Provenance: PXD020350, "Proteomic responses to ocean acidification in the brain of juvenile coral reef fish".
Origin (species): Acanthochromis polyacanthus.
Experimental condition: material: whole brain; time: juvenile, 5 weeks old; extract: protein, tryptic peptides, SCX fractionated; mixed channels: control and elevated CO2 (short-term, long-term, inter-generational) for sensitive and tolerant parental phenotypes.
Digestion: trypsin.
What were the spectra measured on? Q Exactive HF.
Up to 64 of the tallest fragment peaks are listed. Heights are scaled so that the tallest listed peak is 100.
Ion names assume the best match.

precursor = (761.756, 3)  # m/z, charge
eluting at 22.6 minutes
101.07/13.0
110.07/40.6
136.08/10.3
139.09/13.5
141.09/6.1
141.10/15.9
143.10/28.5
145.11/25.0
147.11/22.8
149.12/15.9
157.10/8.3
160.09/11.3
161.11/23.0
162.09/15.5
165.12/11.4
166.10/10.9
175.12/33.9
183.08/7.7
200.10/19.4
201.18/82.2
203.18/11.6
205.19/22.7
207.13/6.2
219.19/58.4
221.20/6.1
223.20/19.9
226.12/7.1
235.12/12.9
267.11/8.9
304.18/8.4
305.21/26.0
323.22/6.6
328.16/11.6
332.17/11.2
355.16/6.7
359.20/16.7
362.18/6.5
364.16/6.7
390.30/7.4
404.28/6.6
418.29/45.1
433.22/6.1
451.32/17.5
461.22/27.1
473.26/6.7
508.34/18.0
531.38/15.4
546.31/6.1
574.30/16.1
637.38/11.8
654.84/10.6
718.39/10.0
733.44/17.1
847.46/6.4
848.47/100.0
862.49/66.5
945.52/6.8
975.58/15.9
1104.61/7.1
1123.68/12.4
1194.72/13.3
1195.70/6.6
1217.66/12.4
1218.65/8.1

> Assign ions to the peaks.
451.32: y1+ +K[iTRAQ8plex] | 508.34: y2+ +G | 637.38: y3+ +E | 862.49: y5+ +PQ | 975.58: y6+ +L | 1104.61: y7+ +E | 718.39: y10++ +PPH | 418.29: b1+ +[iTRAQ8plex]-L | 531.38: b2+ +L | 733.44: b4+ +SD | 848.47: b5+ +D | 945.52: b6+ +P | 654.84: b9++ +PHE | 390.30: a1+ | 332.17: PPH internal | 355.16: PQE internal | 364.16: PHE internal | 461.22: PPHE internal | 574.30: PPHEL internal | 101.07: Imm-Q | 110.07: Imm-H | 305.21: whole tag

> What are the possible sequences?
[iTRAQ8plex]-LLSDDPPHELPQEGK[iTRAQ8plex]
Confidence in the match: 0.99

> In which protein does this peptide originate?
Phosphodiesterase (A0A3Q1FYQ5), residues 94 to 108 (other genes whose proteins hold it: 1).

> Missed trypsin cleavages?
No missed cleavages.